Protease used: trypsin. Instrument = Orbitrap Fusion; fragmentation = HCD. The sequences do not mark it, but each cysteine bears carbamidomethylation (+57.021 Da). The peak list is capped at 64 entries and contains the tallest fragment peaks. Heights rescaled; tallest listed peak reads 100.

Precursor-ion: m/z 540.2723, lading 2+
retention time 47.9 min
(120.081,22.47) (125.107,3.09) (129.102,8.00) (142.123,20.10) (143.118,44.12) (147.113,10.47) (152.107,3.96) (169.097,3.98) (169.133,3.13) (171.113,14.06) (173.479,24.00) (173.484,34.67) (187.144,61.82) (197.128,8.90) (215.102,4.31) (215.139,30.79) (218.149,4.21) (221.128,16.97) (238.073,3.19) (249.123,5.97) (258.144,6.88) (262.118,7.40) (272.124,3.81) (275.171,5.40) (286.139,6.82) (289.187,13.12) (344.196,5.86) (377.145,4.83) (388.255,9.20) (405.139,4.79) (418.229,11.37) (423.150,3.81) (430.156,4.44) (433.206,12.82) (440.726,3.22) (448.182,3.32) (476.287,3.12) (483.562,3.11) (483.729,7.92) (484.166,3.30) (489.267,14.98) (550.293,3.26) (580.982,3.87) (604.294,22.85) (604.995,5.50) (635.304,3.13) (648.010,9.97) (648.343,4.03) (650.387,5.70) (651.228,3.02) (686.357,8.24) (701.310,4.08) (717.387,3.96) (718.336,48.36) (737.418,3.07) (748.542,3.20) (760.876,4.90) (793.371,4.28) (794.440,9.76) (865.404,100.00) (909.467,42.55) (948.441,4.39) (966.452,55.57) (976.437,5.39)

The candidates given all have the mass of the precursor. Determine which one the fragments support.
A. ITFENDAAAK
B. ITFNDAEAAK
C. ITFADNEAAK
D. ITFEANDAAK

Answer: B
Matched b and y ions by option: 9 for A, 12 for B, 10 for C and 9 for D.

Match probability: 99%
Identified fragments: y1 (147.113); y2 (218.149); y3 (289.187); y4 (418.229); y5 (489.267); y6 (604.294); y7 (718.336); y8 (865.404); y8(2+) (433.206); y9 (966.452); y9(2+) (483.729); b2 (215.139); y1-H2O (129.102); y7-NH3 (701.310); y9-H2O (948.441); b2-H2O (197.128); b3-H2O (344.196); a2 (187.144); int. TF-CO (221.128); int. TF (249.123); int. FN (262.118); int. AEA (272.124); int. FND (377.145); int. NDAE (430.156); int. FNDA (448.182); imm F (120.081)
Probable co-eluting peptide: AVDGSYVLQK, 2+, precursor 540.29. Ions: b2 (171.113); y2 (275.171); b3 (286.139); y3 (388.255); y5 (650.387); y6 (737.418); y7 (794.440); y8 (909.467)